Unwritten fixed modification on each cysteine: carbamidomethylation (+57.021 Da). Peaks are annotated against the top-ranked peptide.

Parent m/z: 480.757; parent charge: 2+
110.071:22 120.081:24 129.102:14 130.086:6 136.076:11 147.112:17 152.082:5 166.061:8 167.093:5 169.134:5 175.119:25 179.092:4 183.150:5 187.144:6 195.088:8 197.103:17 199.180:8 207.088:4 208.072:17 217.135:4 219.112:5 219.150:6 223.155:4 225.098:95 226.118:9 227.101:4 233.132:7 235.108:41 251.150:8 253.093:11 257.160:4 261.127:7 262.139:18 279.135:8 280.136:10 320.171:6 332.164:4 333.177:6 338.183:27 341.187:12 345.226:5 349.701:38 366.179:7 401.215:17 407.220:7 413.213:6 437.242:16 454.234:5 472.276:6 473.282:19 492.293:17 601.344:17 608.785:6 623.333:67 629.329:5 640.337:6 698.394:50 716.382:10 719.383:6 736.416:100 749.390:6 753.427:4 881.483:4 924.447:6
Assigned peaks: {"110.071": "imm H", "120.081": "imm F", "175.119": "y1", "197.103": "a2", "207.088": "b2-H2O", "219.112": "int FA", "223.155": "int HL-CO", "225.098": "b2", "251.150": "int HL", "257.160": "y2-NH3", "320.171": "b3-H2O", "338.183": "b3", "345.226": "y3", "437.242": "y7^2", "492.293": "y4", "623.333": "y5", "736.416": "y6"}
Top hit: SHLMFAVR, probability 99%
Modifications: none
Elemental formula: C43H69N13O10S
Bond coverage: 6 of 7
From protein: TSC22 domain family protein 4 (TSC22D4, Q9Y3Q8)
Location: 331-338
Neutral mass: 959.499 Da

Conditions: The material is from Homo sapiens. Conditions of this sample: material: retinal pigment epithelium, organelle-enriched fraction; clinical group: no AMD (Minnesota Grading System stage 1). Proteins were proteolysed with trypsin. The spectra were recorded on Orbitrap Fusion Lumos.